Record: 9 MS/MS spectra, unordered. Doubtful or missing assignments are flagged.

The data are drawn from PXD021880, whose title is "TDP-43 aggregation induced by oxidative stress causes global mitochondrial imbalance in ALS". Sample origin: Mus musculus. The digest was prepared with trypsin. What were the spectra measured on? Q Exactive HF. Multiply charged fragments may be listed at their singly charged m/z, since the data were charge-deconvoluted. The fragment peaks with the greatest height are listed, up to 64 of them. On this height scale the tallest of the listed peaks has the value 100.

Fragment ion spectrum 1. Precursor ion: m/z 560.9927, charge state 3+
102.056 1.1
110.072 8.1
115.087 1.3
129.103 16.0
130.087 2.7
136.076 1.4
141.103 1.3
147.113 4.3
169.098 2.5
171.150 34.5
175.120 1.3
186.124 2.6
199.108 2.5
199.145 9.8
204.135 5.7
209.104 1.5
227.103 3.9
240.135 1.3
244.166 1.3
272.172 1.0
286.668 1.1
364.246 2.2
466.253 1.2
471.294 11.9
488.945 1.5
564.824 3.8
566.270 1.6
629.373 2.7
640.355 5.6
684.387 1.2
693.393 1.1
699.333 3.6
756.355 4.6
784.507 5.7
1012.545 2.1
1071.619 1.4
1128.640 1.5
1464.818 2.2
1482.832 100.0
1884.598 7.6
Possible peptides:
1) VVPEKGTADK(+57.02)KPAVGK	0.35
2) VVPEKGTADKK(+57.02)PAVGK	0.30
3) VVPEKGTAD(+57.02)KKPAVGK	0.10
The peaks do not settle the modification site.
Marked peaks (best match):
| m/z | ion |
|---|---|
| 102.056 | immonium E |
| 129.103 | y1-18 |
| 130.087 | y1-17 |
| 141.103 | internal PA-28 |
| 147.113 | y1 |
| 169.098 | internal PA |
| 171.150 | a2 |
| 186.124 | y2-18 |
| 199.108 | internal PE-28 |
| 199.145 | b2 |
| 204.135 | y2 |
| 227.103 | internal PE |
| 471.294 | y5 |
| 564.824 | y11^2 |
| 684.387 | y13-18^2 |
| 693.393 | y13^2 |
| 784.507 | y7 |
| 1071.619 | y10 |
| 1128.640 | y11 |
| 1464.818 | y14-18 |
| 1482.832 | y14 |

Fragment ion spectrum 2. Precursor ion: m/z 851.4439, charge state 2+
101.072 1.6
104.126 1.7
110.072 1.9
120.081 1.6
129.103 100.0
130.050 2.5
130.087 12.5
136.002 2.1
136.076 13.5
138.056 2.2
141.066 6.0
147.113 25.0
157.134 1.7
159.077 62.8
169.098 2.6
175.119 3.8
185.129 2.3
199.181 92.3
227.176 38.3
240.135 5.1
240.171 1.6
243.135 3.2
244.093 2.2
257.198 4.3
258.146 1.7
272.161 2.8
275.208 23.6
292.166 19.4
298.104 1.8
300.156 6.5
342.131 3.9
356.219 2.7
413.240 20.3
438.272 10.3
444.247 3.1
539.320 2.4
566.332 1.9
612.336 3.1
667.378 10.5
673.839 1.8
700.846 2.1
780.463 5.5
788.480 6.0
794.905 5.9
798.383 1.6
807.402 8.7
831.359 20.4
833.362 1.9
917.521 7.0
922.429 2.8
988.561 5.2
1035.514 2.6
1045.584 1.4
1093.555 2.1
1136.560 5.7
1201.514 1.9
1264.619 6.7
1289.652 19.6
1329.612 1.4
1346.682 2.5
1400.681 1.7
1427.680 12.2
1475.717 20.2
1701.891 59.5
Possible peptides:
1) LLEGED(+57.02)AHLTQYKK	0.40
2) LLEGE(+57.02)DAHLTQYKK	0.35
The peaks do not settle the modification site.
Marked peaks (best match):
| m/z | ion |
|---|---|
| 101.072 | immonium Q |
| 110.072 | immonium H |
| 129.103 | y1-18 |
| 130.087 | y1-17 |
| 136.076 | immonium Y |
| 147.113 | y1 |
| 199.181 | a2 |
| 227.176 | b2 |
| 243.135 | internal LE |
| 244.093 | internal D(+57.02)A |
| 257.198 | y2-18 |
| 275.208 | y2 |
| 292.166 | internal YK |
| 300.156 | internal LEG |
| 356.219 | b3 |
| 413.240 | b4 |
| 438.272 | y3 |
| 566.332 | y4 |
| 667.378 | y5 |
| 673.839 | y11^2 |
| 780.463 | y6 |
| 794.905 | y13^2 |
| 917.521 | y7 |
| 922.429 | b8 |
| 988.561 | y8 |
| 1035.514 | b9 |
| 1136.560 | b10 |
| 1264.619 | b11 |
| 1289.652 | y10 |
| 1346.682 | y11 |
| 1427.680 | b12 |
| 1475.717 | y12 |
| 1701.891 | p |

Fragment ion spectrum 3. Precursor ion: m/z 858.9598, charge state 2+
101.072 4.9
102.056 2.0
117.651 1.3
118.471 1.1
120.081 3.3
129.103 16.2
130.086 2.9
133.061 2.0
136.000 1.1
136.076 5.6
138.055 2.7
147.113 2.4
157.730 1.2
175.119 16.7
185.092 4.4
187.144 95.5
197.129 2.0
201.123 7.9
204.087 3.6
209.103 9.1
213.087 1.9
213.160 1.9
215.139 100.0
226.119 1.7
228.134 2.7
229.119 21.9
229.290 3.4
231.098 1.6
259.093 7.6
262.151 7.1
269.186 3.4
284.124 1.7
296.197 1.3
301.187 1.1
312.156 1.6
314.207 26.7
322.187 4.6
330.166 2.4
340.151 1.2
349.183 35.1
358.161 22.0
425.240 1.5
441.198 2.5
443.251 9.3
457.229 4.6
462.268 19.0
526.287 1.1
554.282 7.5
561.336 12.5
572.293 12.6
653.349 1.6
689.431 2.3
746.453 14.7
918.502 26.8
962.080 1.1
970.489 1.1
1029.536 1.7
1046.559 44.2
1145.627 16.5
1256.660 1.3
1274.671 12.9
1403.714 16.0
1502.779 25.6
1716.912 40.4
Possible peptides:
1) TIVEEVQD(+57.02)GKVISSR	0.90
Molecular formula: C72H125N21O27
Matched intensity: 88%
Order taken from the database: T1-I2
Marked peaks:
| m/z | ion |
|---|---|
| 101.072 | immonium Q |
| 102.056 | immonium E |
| 175.119 | y1 |
| 187.144 | a2 |
| 197.129 | b2-18 |
| 201.123 | internal IS |
| 213.160 | internal IV |
| 215.139 | b2 |
| 228.134 | internal VQ |
| 229.119 | internal VE |
| 231.098 | internal EE-28 |
| 259.093 | internal EE |
| 262.151 | y2 |
| 296.197 | b3-18 |
| 314.207 | b3 |
| 340.151 | internal VEE-18 |
| 349.183 | y3 |
| 358.161 | internal VEE |
| 425.240 | b4-18 |
| 443.251 | b4 |
| 457.229 | internal VEEV |
| 462.268 | y4 |
| 554.282 | b5-18 |
| 561.336 | y5 |
| 572.293 | b5 |
| 653.349 | b6-18 |
| 689.431 | y6 |
| 746.453 | y7 |
| 918.502 | y8 |
| 1029.536 | y9-17 |
| 1046.559 | y9 |
| 1145.627 | y10 |
| 1256.660 | y11-18 |
| 1274.671 | y11 |
| 1403.714 | y12 |
| 1502.779 | y13 |
| 1716.912 | p |

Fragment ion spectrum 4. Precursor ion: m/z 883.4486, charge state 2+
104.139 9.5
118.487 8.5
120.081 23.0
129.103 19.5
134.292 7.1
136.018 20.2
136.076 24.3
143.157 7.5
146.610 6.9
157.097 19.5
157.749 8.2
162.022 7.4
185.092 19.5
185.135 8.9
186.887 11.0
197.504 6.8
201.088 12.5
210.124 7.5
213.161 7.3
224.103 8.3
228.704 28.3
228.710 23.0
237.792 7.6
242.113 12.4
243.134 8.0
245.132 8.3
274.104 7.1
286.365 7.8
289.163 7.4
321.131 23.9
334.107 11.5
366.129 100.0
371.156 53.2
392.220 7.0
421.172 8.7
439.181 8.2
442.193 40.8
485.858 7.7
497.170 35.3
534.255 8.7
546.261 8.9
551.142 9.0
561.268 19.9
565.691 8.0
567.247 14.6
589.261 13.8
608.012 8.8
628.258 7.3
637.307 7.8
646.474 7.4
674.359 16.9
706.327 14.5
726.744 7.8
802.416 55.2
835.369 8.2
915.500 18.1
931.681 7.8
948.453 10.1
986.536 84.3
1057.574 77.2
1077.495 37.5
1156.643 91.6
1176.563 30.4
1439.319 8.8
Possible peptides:
1) YSDMIVAAIQAEK(+57.02)NR	0.45
2) YSDMIVAAIQAE(+57.02)KNR	0.25
The peaks do not settle the modification site.
Marked peaks (best match):
| m/z | ion |
|---|---|
| 136.076 | immonium Y |
| 201.088 | internal AE |
| 213.161 | internal IV |
| 245.132 | internal MI |
| 289.163 | y2 |
| 334.107 | internal SDM |
| 366.129 | b3 |
| 497.170 | b4 |
| 674.359 | y5 |
| 802.416 | y6 |
| 915.500 | y7 |
| 986.536 | y8 |
| 1057.574 | y9 |
| 1156.643 | y10 |

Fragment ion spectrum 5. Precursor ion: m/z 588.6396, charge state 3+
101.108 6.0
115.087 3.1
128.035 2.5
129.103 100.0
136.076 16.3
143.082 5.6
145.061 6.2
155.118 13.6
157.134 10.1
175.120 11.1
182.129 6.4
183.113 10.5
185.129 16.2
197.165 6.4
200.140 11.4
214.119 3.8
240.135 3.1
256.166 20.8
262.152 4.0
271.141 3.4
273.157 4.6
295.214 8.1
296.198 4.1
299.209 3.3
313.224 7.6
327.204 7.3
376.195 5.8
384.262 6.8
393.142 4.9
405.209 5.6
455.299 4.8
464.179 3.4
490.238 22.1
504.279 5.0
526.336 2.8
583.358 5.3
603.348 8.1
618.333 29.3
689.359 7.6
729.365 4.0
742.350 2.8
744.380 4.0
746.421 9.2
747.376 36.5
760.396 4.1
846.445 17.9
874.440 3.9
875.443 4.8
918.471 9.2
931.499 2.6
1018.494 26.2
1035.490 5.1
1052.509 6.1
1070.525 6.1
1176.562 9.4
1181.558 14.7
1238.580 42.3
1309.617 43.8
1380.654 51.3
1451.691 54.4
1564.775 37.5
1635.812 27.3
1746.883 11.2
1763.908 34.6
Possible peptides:
1) KALAAAGYD(+57.02)VEKNNSR	0.90
Molecular formula: C74H122N24O26
Matched intensity: 74%
Order taken from the database: none
Marked peaks:
| m/z | ion |
|---|---|
| 101.108 | a1 |
| 115.087 | internal AA-28 |
| 136.076 | immonium Y |
| 143.082 | internal AA |
| 157.134 | internal AL-28 |
| 175.120 | y1 |
| 182.129 | b2-18 |
| 183.113 | b2-17 |
| 185.129 | internal AL |
| 200.140 | b2 |
| 214.119 | internal AAA |
| 256.166 | internal ALA |
| 262.152 | y2 |
| 271.141 | internal AAAG |
| 295.214 | b3-18 |
| 296.198 | b3-17 |
| 313.224 | b3 |
| 327.204 | internal ALAA |
| 376.195 | y3 |
| 384.262 | b4 |
| 393.142 | internal GYD(+57.02) |
| 455.299 | b5 |
| 464.179 | internal AGYD(+57.02) |
| 490.238 | y4 |
| 526.336 | b6 |
| 583.358 | b7 |
| 618.333 | y5 |
| 729.365 | y6-18 |
| 746.421 | b8 |
| 747.376 | y6 |
| 846.445 | y7 |
| 918.471 | b9 |
| 1018.494 | y8 |
| 1181.558 | y9 |
| 1238.580 | y10 |
| 1309.617 | y11 |
| 1380.654 | y12 |
| 1451.691 | y13 |
| 1564.775 | y14 |
| 1635.812 | y15 |
| 1763.908 | p |

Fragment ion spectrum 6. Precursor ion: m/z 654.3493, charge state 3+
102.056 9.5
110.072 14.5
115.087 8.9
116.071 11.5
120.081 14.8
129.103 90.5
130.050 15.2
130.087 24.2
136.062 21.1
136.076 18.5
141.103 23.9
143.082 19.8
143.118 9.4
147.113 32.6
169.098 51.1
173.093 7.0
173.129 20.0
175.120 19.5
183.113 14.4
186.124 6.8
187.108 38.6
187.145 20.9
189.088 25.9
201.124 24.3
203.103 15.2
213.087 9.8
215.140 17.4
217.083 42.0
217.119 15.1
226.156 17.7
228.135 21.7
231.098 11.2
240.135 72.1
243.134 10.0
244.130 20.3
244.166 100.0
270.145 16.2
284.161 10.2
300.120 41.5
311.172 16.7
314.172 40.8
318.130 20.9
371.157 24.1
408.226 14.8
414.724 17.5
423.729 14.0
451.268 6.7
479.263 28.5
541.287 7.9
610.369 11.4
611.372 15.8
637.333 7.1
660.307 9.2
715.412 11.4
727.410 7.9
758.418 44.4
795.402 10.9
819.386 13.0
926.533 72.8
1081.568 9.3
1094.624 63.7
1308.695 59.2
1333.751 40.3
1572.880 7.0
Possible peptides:
1) SETAPAAPAAPAPAEK(+57.02)TPVK	0.25
2) SETAPAAPAAPAPAE(+57.02)KTPVK	0.15
The peaks do not settle the modification site.
Marked peaks (best match):
| m/z | ion |
|---|---|
| 102.056 | immonium E |
| 129.103 | y1-18 |
| 130.087 | y1-17 |
| 147.113 | y1 |
| 189.088 | a2 |
| 217.083 | b2 |
| 240.135 | internal APA |
| 270.145 | internal TAP |
| 300.120 | b3-18 |
| 311.172 | internal APAA |
| 318.130 | b3 |
| 371.157 | b4-18 |
| 408.226 | internal PAAPA |
| 479.263 | internal PAAPAA |
| 926.533 | y8 |
| 1094.624 | y10 |
| 1333.751 | y13 |
| 1572.880 | y16 |

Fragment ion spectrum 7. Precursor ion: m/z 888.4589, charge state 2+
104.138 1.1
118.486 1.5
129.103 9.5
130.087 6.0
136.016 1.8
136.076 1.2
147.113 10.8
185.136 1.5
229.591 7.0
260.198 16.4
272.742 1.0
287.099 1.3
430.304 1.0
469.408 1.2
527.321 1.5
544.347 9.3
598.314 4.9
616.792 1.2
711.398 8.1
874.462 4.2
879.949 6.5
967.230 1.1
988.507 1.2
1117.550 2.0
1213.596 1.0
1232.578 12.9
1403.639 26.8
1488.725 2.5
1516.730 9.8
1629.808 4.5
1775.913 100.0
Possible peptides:
1) R(+14.02)GPC(+57.02)IIYNEDNGIIK	0.85
Molecular formula: C77H126N22O24S
Matched intensity: 93%
Organism: Mus musculus
Order taken from the database: R1-I5
Marked peaks:
| m/z | ion |
|---|---|
| 129.103 | y1-18 |
| 130.087 | y1-17 |
| 136.076 | immonium Y |
| 147.113 | y1 |
| 260.198 | y2 |
| 287.099 | internal DNG |
| 430.304 | y4 |
| 527.321 | y5-17 |
| 544.347 | y5 |
| 598.314 | b5 |
| 616.792 | b10^2 |
| 711.398 | b6 |
| 874.462 | b7 |
| 879.949 | p-17^2 |
| 988.507 | b8 |
| 1117.550 | b9 |
| 1232.578 | b10 |
| 1403.639 | b12 |
| 1488.725 | a13 |
| 1516.730 | b13 |
| 1629.808 | b14 |
| 1775.913 | p |

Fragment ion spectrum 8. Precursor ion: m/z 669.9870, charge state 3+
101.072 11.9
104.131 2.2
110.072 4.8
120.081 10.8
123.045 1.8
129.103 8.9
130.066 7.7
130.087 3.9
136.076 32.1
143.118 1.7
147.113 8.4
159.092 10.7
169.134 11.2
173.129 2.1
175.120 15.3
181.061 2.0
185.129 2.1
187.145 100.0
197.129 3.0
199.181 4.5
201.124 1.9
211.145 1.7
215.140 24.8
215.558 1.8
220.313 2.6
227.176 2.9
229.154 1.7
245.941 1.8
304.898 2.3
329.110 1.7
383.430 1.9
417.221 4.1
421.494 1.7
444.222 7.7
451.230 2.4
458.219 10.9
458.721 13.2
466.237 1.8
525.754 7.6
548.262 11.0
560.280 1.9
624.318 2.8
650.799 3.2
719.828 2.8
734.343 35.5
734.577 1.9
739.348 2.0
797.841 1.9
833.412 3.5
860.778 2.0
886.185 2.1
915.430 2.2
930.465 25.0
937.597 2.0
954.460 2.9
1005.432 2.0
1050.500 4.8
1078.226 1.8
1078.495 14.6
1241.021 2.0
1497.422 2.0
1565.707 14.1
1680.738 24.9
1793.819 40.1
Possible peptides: no peptide assigned

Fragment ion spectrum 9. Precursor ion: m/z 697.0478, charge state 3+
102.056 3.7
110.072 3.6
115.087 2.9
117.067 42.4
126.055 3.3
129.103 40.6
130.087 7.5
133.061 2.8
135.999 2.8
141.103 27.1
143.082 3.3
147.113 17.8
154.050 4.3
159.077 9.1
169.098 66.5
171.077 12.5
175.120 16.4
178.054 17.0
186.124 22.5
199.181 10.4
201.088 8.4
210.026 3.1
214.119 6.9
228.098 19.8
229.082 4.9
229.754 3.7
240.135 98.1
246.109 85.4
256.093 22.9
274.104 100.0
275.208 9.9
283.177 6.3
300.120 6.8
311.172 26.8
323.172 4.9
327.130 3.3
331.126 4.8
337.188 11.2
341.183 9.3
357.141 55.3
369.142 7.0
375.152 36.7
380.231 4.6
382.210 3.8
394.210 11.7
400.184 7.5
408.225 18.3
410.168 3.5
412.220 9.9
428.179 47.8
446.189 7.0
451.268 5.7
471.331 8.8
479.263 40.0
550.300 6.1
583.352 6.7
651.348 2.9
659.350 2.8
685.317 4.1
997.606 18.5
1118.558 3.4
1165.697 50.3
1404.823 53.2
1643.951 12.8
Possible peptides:
1) (+57.02)-SETAPAAPAAPAPAEKTPVKK	0.30
2) SE(+57.02)TAPAAPAAPAPAEKTPVKK	0.10
The peaks do not settle the modification site.
Marked peaks (best match):
| m/z | ion |
|---|---|
| 102.056 | immonium E |
| 115.087 | internal AA-28 |
| 117.067 | a1 |
| 129.103 | y1-18 |
| 130.087 | y1-17 |
| 141.103 | internal AP-28 |
| 143.082 | internal AA |
| 147.113 | y1 |
| 169.098 | internal AP |
| 201.088 | internal AE |
| 240.135 | internal APA |
| 246.109 | a2 |
| 256.093 | b2-18 |
| 274.104 | b2 |
| 275.208 | y2 |
| 311.172 | internal APAA |
| 337.188 | internal PAAP |
| 341.183 | internal TAPA |
| 357.141 | b3-18 |
| 375.152 | b3 |
| 408.225 | internal PAAPA |
| 428.179 | b4-18 |
| 446.189 | b4 |
| 471.331 | y4 |
| 479.263 | internal PAAPAA |
| 583.352 | y11^2 |
| 685.317 | b7 |
| 997.606 | y9 |
| 1165.697 | y11 |
| 1404.823 | y14 |
| 1643.951 | y17 |